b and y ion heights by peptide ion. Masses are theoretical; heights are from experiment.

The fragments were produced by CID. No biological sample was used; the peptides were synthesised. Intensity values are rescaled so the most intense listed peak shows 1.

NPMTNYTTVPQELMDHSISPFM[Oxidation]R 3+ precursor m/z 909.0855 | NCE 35
322.1544  0.006 y(2)
327.1574  0.005 y(5)^2
343.1435  0.025 b(3)
427.2155  0.039 y(7)^2
444.1911  0.041 b(4)
469.2228  0.004 y(3)
495.7449  0.038 y(8)^2
553.2584  0.014 y(9)^2
558.2341  0.023 b(5)
566.2755  0.053 y(4)
618.7786  0.025 y(10)^2
653.3076  0.070 y(5)
675.3207  0.040 y(11)^2
721.2974  0.112 b(6)
766.3916  0.039 y(6)
803.8713  0.025 y(13)^2
822.3451  0.035 b(7)
852.3976  1.000 y(14)^2
901.9318  0.044 y(15)^2
923.3928  0.007 b(8)
936.9164  0.005 b(16)^2
952.4557  0.318 y(16)^2
980.4324  0.020 b(17)^2
990.4825  0.042 y(8)
1002.9795  0.823 y(17)^2
1022.4612  0.068 b(9)
1036.9745  0.003 b(18)^2
1084.5112  0.443 y(18)^2
1105.5095  0.016 y(9)
1119.5139  0.007 b(10)
1129.0168  0.007 b(20)^2
1141.5326  0.571 y(19)^2
1192.0565  0.803 y(20)^2
1202.5510  0.001 b(21)^2
1236.5500  0.016 y(10)
1247.5725  0.002 b(11)
1257.5768  0.168 y(21)^2
1276.0687  0.012 b(22)^2
1306.1031  0.008 y(22)^2
1349.6340  0.008 y(11)
1376.6151  0.011 b(12)
1478.6766  0.004 y(12)
1489.6991  0.007 b(13)
1620.7396  0.003 b(14)
1703.7880  0.037 y(14)
1735.7666  0.003 b(15)
1802.8564  0.003 y(15)
1903.9041  0.001 y(16)

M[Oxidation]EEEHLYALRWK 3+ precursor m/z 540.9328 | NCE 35
167.0997  0.012 y(2)^2
245.1503  0.006 y(3)^2
277.0853  0.067 b(2)
301.6923  0.010 y(4)^2
333.1921  0.023 y(2)
336.6183  0.056 b(5)^2
337.2108  0.056 y(5)^2
393.1603  0.070 b(6)^2
406.1279  0.057 b(3)
418.7425  0.081 y(6)^2
474.6920  0.026 b(7)^2
475.2845  0.222 y(7)^2
489.2932  0.059 y(3)
510.2106  1.000 b(8)^2
535.1705  0.115 b(4)
543.8140  0.020 y(8)^2
602.3773  0.075 y(4)
608.3353  0.309 y(9)^2
644.8032  0.045 b(10)^2
672.2294  0.100 b(5)
672.8566  0.579 y(10)^2
673.4144  0.663 y(5)
737.3779  0.340 y(11)^2
737.8428  0.340 b(11)^2
785.3134  0.046 b(6)
836.4777  0.181 y(6)
948.3768  0.011 b(7)
949.5618  0.024 y(7)
1019.4139  0.009 b(8)
1132.4979  0.003 b(9)

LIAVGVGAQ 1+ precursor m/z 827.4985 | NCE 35
227.1754  0.001 b(2)
275.1350  0.015 y(3)
298.2125  0.006 b(3)
374.2034  0.052 y(4)
397.2809  0.035 b(4)
431.2249  0.265 y(5)
454.3024  0.130 b(5)
530.2933  0.348 y(6)
553.3708  0.505 b(6)
601.3304  0.291 y(7)
610.3923  0.167 b(7)
681.4294  1.000 b(8)
714.4145  0.019 y(8)

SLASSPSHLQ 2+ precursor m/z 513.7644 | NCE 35
147.0764  0.004 y(1)
201.1234  0.325 b(2)
260.1605  0.015 y(2)
272.1605  0.216 b(3)
291.1557  0.003 y(5)^2
334.6718  0.016 y(6)^2
359.1925  0.130 b(4)
378.1878  0.005 y(7)^2
384.1878  0.003 b(8)^2
397.2194  0.020 y(3)
413.7063  0.264 y(8)^2
440.7298  0.006 b(9)^2
446.2245  0.132 b(5)
470.2484  0.013 y(9)^2
484.2514  0.020 y(4)
543.2773  0.003 b(6)
581.3042  0.576 y(5)
630.3093  0.009 b(7)
668.3362  0.374 y(6)
755.3682  0.621 y(7)
767.3682  0.026 b(8)
826.4053  1.000 y(8)
880.4523  0.060 b(9)

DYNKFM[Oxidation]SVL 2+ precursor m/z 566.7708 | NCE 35
231.1703  0.039 y(2)
261.1214  0.005 b(4)^2
279.0975  0.157 b(2)
318.2024  0.087 y(3)
393.1405  0.058 b(3)
408.1733  0.055 b(6)^2
427.7257  0.012 y(7)^2
451.6893  0.101 b(7)^2
465.2378  0.067 y(4)
501.2235  1.000 b(8)^2
509.2573  0.067 y(8)^2
521.2354  0.129 b(4)
612.3062  0.174 y(5)
668.3038  0.075 b(5)
740.4011  0.123 y(6)
815.3392  0.448 b(6)
854.4440  0.431 y(7)
902.3713  0.269 b(7)
1001.4397  0.465 b(8)
1017.5074  0.001 y(8)

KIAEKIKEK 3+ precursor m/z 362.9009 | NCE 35
147.1128  0.077 y(1)
157.1153  0.020 b(3)^2
221.6366  0.005 b(4)^2
242.1863  0.010 b(2)
259.1708  0.138 y(4)^2
276.1554  0.043 y(2)
313.2234  0.044 b(3)
323.2183  0.149 y(5)^2
387.7396  0.062 y(6)^2
404.2504  0.076 y(3)
406.2737  0.230 b(7)^2
423.2582  0.450 y(7)^2
442.2660  0.058 b(4)
470.7949  0.440 b(8)^2
479.8002  1.000 y(8)^2
517.3344  0.060 y(4)
570.3610  0.045 b(5)
645.4294  0.025 y(5)
683.4450  0.005 b(6)
774.4720  0.003 y(6)
845.5091  0.003 y(7)

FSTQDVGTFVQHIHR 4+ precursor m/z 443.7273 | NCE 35
175.1190  0.014 y(1)
188.1118  0.003 y(4)^3
213.1346  0.014 y(3)^2
235.1077  0.077 b(2)
263.8208  0.007 y(6)^3
281.6641  0.018 y(4)^2
312.1779  0.020 y(2)
312.8436  0.048 y(7)^3
336.1554  0.012 b(3)
346.5262  0.059 y(8)^3
365.5333  0.130 y(9)^3
395.2275  0.102 y(6)^2
398.5561  0.058 y(10)^3
425.2619  0.048 y(3)
436.8984  0.012 y(11)^3
464.2140  0.047 b(4)
468.7617  0.142 y(7)^2
479.5846  0.002 y(12)^3
513.2672  0.034 y(13)^3
519.2856  0.123 y(8)^2
533.2634  0.033 b(14)^3
542.2778  0.018 y(14)^3
547.7963  1.000 y(9)^2
562.3209  0.032 y(4)
579.2409  0.532 b(5)
597.3306  0.027 y(10)^2
654.8440  0.023 y(11)^2
674.3200  0.010 b(12)^2
678.3093  0.034 b(6)
718.8733  0.001 y(12)^2
735.3308  0.019 b(7)
789.4478  0.008 y(6)
799.3915  0.001 b(14)^2
836.3785  0.006 b(8)

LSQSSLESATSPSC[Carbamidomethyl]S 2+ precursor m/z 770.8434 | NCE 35
266.0805  0.033 y(2)
329.1819  0.007 b(3)
353.1125  0.014 y(3)
416.2140  0.013 b(4)
450.1653  0.504 y(4)
503.2460  0.018 b(5)
537.1973  0.899 y(5)
616.3301  0.076 b(6)
638.2450  0.436 y(6)
709.2821  0.298 y(7)
745.3727  0.292 b(7)
796.3141  0.361 y(8)
832.4047  0.093 b(8)
903.4418  0.402 b(9)
925.3568  0.143 y(9)
1004.4895  1.000 b(10)
1038.4408  0.049 y(10)
1091.5215  0.417 b(11)
1125.4729  0.029 y(11)
1188.5742  0.002 b(12)
1212.5049  0.030 y(12)
1275.6063  0.020 b(13)